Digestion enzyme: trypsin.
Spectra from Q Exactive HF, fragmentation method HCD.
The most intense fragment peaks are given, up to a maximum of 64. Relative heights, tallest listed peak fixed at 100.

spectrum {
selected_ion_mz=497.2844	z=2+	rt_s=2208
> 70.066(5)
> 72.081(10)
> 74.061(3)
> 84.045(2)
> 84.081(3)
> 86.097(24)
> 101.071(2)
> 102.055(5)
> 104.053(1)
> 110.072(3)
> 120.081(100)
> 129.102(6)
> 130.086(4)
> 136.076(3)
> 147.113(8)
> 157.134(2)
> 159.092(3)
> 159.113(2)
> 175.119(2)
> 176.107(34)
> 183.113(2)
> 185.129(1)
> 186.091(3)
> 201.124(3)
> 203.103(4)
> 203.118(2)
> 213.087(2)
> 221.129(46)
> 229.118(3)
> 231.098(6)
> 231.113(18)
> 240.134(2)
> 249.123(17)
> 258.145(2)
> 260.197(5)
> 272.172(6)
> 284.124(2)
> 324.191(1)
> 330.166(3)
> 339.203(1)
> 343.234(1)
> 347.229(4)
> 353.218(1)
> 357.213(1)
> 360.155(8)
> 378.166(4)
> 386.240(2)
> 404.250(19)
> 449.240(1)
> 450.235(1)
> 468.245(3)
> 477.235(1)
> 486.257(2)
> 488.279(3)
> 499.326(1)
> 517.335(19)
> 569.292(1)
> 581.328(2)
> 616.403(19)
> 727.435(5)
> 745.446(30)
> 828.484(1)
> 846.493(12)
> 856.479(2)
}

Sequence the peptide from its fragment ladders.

Precursor (2+) at m/z 497.2844: neutral mass 992.554 Da.

y ladder from the C-terminus, baseline water + proton = 19.018:
y1 147.113: +128.095 = K
y2 260.197: +113.084 = L/I
y3 347.229: +87.032 = S
y4 404.250: +57.021 = G
y5 517.335: +113.085 = L/I
y6 616.403: +99.068 = V
y7 745.446: +129.043 = E
y8 846.493: +101.047 = T
End of the y ladder to MH+: 147.07 = F

Here is the b series, read from the N-terminus and starting from a proton (1.007):
b2 249.123: +248.116 = possibly F + T (order not shown)
b3 378.166: +129.043 = E
b4 477.235: +99.069 = V

Answer: the peptide is FTEVIGSIK, with calculated mass 992.554 Da. The ladders do not distinguish L from I.

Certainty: 99%
Ions assigned: 120.081 (Imm-F); 221.129 (a2); 745.446 (y7); 86.097 (Imm-L/I); 517.335 (y5); 616.403 (y6); 404.250 (y4); 231.113 (b2-H2O); 249.123 (b2); 846.493 (y8); 72.081 (Imm-V); 147.113 (y1); 360.155 (b3-H2O); 231.098 (internal TE); 129.102 (y1-H2O); 727.435 (y7-H2O); 102.055 (Imm-E); 260.197 (y2); 347.229 (y3); 378.166 (b3); 203.103 (internal TE-CO); 130.086 (y1-NH3); 74.061 (Imm-T); 488.279 (precursor-H2O++); 84.081 (Imm-K-NH3); 330.166 (internal TEV); 201.124 (internal SI); 229.118 (internal EV); 84.045 (Imm-E-H2O); 386.240 (y4-H2O); 183.113 (internal SI-H2O); 240.134 (internal IGS-H2O); 213.087 (internal TE-H2O); 258.145 (internal IGS); 477.235 (b4); 357.213 (internal VIGS); 499.326 (y5-H2O); 828.484 (y8-H2O); 449.240 (a4)